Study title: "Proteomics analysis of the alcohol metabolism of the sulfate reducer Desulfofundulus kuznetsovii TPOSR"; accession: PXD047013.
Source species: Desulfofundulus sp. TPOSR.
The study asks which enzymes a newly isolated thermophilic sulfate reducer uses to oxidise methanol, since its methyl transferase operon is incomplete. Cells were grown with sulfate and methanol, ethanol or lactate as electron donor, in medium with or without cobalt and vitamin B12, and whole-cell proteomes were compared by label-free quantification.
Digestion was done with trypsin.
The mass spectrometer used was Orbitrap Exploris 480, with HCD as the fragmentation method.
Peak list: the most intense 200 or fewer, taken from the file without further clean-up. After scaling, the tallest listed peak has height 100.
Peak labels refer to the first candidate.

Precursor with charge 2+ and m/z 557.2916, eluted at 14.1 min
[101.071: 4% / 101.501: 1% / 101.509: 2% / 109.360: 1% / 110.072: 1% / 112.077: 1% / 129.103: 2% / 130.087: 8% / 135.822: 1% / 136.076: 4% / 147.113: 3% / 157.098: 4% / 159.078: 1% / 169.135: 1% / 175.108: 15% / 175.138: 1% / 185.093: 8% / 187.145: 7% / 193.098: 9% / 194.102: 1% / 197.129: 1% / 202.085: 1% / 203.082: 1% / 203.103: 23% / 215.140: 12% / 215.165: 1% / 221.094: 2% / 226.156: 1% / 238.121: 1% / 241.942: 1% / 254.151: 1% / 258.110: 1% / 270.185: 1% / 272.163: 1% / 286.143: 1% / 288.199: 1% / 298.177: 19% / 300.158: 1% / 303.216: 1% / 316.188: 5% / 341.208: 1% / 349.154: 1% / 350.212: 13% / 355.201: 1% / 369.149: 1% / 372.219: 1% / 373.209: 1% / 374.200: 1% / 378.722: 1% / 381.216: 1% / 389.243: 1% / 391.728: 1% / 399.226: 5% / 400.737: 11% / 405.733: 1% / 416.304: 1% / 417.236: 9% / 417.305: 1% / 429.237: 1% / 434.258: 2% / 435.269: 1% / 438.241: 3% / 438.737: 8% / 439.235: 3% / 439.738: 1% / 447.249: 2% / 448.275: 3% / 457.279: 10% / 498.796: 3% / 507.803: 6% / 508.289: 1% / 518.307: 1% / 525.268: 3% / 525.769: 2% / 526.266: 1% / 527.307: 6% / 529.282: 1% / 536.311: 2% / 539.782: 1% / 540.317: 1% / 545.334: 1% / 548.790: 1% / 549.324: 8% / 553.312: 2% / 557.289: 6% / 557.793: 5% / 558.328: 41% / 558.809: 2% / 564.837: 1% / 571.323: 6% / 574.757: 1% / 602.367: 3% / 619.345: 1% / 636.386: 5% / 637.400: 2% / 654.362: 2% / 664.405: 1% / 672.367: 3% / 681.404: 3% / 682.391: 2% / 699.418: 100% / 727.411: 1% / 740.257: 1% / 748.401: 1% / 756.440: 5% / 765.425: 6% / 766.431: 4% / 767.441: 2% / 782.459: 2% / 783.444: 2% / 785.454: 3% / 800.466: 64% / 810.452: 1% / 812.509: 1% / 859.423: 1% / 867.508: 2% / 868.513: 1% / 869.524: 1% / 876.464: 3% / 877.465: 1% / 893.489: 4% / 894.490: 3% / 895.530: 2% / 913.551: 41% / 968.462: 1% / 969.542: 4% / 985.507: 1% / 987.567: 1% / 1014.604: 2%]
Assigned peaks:
101.071 → imm Q
129.103 → y1-H2O
130.087 → y1-NH3
136.076 → imm Y
147.113 → y1
193.098 → a2
194.102 → a2 isotope
203.082 → b2-H2O
221.094 → b2
303.216 → y2
349.154 → b3
416.304 → y3
438.241 → y7-H2O^2
438.737 → y7-NH3^2
439.235 → y7-NH3^2 isotope
439.738 → y7-NH3^2 2nd isotope
447.249 → y7^2
557.289 → precursor^2
557.793 → precursor^2 isotope
636.386 → y5
748.401 → y6-NH3
765.425 → y6
766.431 → y6 isotope
767.441 → y6 2nd isotope
876.464 → y7-NH3
877.465 → y7-NH3 isotope
893.489 → y7
894.490 → y7 isotope
Candidates, best first: {"GYQEGYLRK": "strong"}
Mass error: +6.5 ppm; Bond coverage: 6 of 8; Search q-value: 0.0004; Protein match: Fumarate hydratase subunit alpha (SAMN02745219_00424, A0A1M6BKT2); Protein positions: 100-108